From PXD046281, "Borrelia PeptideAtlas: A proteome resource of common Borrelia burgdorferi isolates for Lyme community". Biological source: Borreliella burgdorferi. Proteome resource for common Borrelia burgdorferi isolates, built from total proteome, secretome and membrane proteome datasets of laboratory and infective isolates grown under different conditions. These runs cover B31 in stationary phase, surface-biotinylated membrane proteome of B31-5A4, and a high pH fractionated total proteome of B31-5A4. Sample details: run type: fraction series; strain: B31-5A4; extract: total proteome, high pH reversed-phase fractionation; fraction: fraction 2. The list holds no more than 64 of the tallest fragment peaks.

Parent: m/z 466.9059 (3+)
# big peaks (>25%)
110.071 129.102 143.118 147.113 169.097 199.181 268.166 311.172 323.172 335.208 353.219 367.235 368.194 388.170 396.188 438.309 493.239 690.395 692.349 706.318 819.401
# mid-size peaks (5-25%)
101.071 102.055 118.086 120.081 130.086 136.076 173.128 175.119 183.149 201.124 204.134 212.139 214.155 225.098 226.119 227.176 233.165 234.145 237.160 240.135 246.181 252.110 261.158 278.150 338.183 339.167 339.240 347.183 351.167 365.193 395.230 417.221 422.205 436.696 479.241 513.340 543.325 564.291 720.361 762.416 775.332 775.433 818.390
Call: unassigned
Measured neutral mass: 1397.696 Da